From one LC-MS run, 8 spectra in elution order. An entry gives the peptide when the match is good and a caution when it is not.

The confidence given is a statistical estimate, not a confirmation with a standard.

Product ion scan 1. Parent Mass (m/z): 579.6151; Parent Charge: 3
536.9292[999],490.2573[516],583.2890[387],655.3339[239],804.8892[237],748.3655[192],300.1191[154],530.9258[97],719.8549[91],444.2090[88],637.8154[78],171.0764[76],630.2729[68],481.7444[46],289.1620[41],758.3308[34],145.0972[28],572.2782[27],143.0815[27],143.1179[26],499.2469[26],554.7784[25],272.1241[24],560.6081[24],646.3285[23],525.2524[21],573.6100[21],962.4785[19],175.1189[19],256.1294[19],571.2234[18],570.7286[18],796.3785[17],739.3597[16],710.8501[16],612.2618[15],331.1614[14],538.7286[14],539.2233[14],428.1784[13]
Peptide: no peptide assigned

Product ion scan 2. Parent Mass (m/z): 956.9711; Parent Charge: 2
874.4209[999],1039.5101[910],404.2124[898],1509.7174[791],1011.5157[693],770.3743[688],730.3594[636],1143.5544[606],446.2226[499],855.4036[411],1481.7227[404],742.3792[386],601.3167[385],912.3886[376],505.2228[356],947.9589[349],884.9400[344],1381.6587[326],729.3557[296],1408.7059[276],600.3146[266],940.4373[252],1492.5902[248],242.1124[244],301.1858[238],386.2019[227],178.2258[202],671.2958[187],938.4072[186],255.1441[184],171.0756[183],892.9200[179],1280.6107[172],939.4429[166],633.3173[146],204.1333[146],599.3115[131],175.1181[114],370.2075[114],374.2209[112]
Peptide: GERGEAGIP[Oxidation]GVP[Oxidation]GAKGEDGK
Estimated confidence: 0.40
Peaks accounted for: 874.4209 y9, 1039.5101 b11, 1011.5157 a11, 770.3743 b8, 1143.5544 y12, 855.4036 b18^2+, 742.3792 a8, 505.2228 y5, 947.9589 p-H2O^2+, 1408.7059 b15, 940.4373 b10, 242.1124 internal P[Oxidation]GA, 386.2019 internal AKGE, 1280.6107 b14, 633.3173 y6, 204.1333 y2, 370.2075 internal P[Oxidation]GAK

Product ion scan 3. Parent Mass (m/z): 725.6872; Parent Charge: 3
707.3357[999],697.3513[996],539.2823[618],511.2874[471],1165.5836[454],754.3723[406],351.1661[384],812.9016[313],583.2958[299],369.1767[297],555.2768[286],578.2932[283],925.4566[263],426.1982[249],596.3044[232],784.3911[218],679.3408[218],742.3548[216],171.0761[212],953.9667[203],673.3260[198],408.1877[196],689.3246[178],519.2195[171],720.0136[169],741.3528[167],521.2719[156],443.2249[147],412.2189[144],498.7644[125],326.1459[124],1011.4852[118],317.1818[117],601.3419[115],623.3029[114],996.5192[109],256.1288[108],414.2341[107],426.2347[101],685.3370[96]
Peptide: GPNGPQGPTGFP[Oxidation]GP[Oxidation]KGP[Oxidation]P[Oxidation]GPP[Oxidation]GK
Estimated confidence: 0.35
Peaks accounted for: 697.3513 y7, 1165.5836 y12, 754.3723 y8, 812.9016 y17^2+, 583.2958 y12^2+, 369.1767 y8-NH3^2+, 925.4566 y19^2+, 784.3911 y16^2+, 953.9667 y20^2+, 720.0136 p-NH3^3+, 412.2189 internal P[Oxidation]GP[Oxidation]K, 326.1459 b4, 317.1818 y3, 256.1288 internal GPT, 414.2341 y4, 685.3370 y14^2+

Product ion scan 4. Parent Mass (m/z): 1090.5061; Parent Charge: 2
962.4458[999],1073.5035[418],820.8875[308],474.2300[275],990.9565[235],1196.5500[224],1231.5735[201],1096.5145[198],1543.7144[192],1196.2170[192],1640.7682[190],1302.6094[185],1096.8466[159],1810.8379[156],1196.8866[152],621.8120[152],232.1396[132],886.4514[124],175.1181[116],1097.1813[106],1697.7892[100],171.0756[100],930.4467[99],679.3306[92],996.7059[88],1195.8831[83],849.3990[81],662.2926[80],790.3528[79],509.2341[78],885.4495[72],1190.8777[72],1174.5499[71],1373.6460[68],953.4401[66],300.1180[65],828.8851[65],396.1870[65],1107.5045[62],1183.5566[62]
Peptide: GAAGP[Oxidation]P[Oxidation]GPP[Oxidation]GAAGTP[Oxidation]GLQGMP[Oxidation]GER
Estimated confidence: 0.75
Peaks accounted for: 962.4458 y20^2+, 1073.5035 y10, 820.8875 y17^2+, 474.2300 y4, 990.9565 y21^2+, 1231.5735 y12, 1543.7144 y16, 1640.7682 y17, 1302.6094 y13, 1810.8379 y19, 175.1181 y1, 1697.7892 y18, 171.0756 internal GP[Oxidation], 849.3990 y18^2+, 662.2926 y6, 790.3528 y7, 509.2341 internal P[Oxidation]GPP[Oxidation]GA, 1174.5499 y11, 1373.6460 y14, 953.4401 y20-H2O^2+, 300.1180 internal P[Oxidation]GE, 1107.5045 b14

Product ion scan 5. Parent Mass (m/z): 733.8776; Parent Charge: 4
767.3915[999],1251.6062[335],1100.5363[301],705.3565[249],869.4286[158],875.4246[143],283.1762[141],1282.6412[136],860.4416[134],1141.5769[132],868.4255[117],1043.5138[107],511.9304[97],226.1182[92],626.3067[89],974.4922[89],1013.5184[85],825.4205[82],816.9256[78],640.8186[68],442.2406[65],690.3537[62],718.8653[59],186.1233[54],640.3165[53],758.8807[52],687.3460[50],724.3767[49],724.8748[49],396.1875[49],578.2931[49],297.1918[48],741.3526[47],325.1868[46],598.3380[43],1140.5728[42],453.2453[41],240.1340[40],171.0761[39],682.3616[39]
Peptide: GPP[Oxidation]GPP[Oxidation]GIP[Oxidation]GPAGISVPGKP[Oxidation]GQQGPTGAP[Oxidation]GPR
Estimated confidence: 0.30
Peaks accounted for: 767.3915 y16^2+, 1251.6062 y13, 1100.5363 b13, 705.3565 b8, 875.4246 b10, 283.1762 internal PGK, 1282.6412 b15-H2O, 860.4416 y18^2+, 1043.5138 b12, 511.9304 y16^3+, 226.1182 internal GPA, 626.3067 y13^2+, 825.4205 y9, 816.9256 y17^2+, 442.2406 y4, 690.3537 y14^2+, 718.8653 y15^2+, 186.1233 internal GK, 758.8807 y16-NH3^2+, 687.3460 b8-H2O, 396.1875 internal P[Oxidation]GPAG, 453.2453 internal PGKP[Oxidation]G, 240.1340 a3, 171.0761 internal P[Oxidation]G

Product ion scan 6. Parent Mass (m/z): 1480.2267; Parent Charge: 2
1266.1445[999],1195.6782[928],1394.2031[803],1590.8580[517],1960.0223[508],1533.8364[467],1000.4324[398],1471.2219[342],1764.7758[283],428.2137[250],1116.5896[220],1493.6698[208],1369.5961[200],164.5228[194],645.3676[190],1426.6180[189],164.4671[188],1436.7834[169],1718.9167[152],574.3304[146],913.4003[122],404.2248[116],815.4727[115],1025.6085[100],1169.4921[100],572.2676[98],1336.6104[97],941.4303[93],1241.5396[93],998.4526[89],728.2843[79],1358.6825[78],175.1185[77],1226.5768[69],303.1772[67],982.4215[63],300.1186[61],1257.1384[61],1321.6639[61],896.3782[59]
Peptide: GDAGQP[Oxidation]GEKGSP[Oxidation]GAQGPP[Oxidation]GAP[Oxidation]GPLGIAGITGAR
Estimated confidence: 0.70
Peaks accounted for: 1266.1445 y28^2+, 1195.6782 y13, 1394.2031 y31^2+, 1590.8580 y18, 1960.0223 y22, 1533.8364 y17, 1000.4324 b11, 1471.2219 p-H2O^2+, 1764.7758 b20, 428.2137 internal P[Oxidation]GEK, 1116.5896 y25^2+, 1369.5961 b15, 645.3676 y7, 1426.6180 b16, 1436.7834 y16, 1718.9167 y19, 574.3304 y6, 913.4003 b10, 404.2248 y4, 815.4727 y9, 1025.6085 y11, 572.2676 internal P[Oxidation]GEKGS, 1241.5396 b14, 728.2843 b8, 1358.6825 y30^2+, 175.1185 y1, 303.1772 y3, 982.4215 b11-H2O, 300.1186 internal P[Oxidation]GE, 1257.1384 y28-H2O^2+, 1321.6639 y29-NH3^2+, 896.3782 b10-NH3

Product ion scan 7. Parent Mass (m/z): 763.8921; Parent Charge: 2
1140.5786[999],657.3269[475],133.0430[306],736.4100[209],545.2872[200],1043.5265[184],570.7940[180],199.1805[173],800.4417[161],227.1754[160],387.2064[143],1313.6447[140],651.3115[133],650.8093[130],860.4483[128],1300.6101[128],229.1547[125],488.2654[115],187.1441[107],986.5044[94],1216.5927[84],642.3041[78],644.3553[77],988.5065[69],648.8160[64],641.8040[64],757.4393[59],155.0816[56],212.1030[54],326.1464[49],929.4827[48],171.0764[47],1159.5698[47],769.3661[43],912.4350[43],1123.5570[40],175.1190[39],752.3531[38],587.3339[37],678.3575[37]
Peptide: ILC[Carbamidomethyl]PGGEGFRPNPI
Estimated confidence: 0.99
Formula: C68H107N19O19S
Calculated monoisotopic mass: 1525.7711 Da
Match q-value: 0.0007
From protein: Fibrillin-1 (FBN1, P35555)
Peaks accounted for: 1140.5786 y11, 133.0430 imm C(cam), 1043.5265 y10, 570.7940 y11^2+, 199.1805 a2, 800.4417 y7, 227.1754 b2, 387.2064 b3, 651.3115 y12^2+ iso1, 650.8093 y12^2+, 1300.6101 y12, 229.1547 y2, 986.5044 y9, 642.3041 y12-H2O^2+ iso1, 641.8040 y12-H2O^2+, 155.0816 internal PG, 212.1030 internal PN, 929.4827 y8, 1123.5570 y11-NH3

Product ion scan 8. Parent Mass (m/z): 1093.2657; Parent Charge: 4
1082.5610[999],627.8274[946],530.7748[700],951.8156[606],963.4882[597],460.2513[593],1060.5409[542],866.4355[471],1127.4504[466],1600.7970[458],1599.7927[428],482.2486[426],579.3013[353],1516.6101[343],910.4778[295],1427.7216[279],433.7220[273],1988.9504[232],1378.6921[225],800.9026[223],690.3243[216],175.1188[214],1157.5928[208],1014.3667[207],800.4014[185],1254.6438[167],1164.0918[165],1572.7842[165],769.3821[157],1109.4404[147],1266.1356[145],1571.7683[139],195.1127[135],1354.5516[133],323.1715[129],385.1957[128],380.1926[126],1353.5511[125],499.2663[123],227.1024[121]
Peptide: YEEYGGGEELPEYPPQGFYPAPERPYVPPPPPPPDGLDR picked at isotope +1
Estimated confidence: 0.90
Formula: C204H282N46O62
Calculated monoisotopic mass: 4368.0328 Da
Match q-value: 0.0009
From protein: Lysyl oxidase homolog 1 (LOXL1, Q08397)
Peaks accounted for: 1082.5610 y20^2+, 627.8274 y12^2+, 530.7748 y10^2+, 951.8156 y26^3+, 963.4882 y9, 460.2513 y4, 1060.5409 y10, 866.4355 y8, 1127.4504 b10, 482.2486 y9^2+, 579.3013 y11^2+, 1516.6101 b13, 433.7220 y8^2+, 1378.6921 y25^2+, 690.3243 internal PPQGFY, 175.1188 y1, 1157.5928 y11, 1014.3667 b9, 1254.6438 y12, 1164.0918 y21^2+, 769.3821 y7, 1109.4404 b10-H2O, 1266.1356 y23^2+, 195.1127 internal PP, 1354.5516 b12 iso1, 323.1715 internal PPQ, 385.1957 y7^2+, 380.1926 internal PPQG, 1353.5511 b12, 227.1024 internal PE

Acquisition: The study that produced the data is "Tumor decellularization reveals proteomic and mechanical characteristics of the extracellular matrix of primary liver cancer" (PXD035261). This one is from Homo sapiens. The protein sample was treated with trypsin for digestion. The fragmentation method was HCD, and the measurements were made on Orbitrap Fusion Lumos.